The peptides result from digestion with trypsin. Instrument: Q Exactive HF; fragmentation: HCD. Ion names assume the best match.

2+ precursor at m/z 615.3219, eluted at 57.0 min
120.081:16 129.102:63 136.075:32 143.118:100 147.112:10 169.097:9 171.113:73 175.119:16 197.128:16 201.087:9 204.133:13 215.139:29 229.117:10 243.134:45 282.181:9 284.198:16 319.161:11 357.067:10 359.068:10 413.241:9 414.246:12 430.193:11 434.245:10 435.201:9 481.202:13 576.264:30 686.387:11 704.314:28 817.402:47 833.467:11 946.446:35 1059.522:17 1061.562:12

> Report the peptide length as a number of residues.
Residues: 11.

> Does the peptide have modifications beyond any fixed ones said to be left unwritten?
No, none to report.

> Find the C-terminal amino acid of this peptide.
Lysine (K).

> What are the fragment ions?
147.112: y1
204.133: y2
319.161: y3
576.264: y5
704.314: y6
817.402: y7
946.446: y8
1059.522: y9
171.113: b2
284.198: b3
413.241: b4
129.102: y1-18
430.193: y4-17
143.118: a2
215.139: internal LE-28
243.134: internal LE

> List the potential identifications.
AVLELQEQDGK
Chance of being right: 0.99

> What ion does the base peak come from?
The identity of the m/z 143.118 peak is a2: the first 2 residues (AV), charge 1+, minus CO.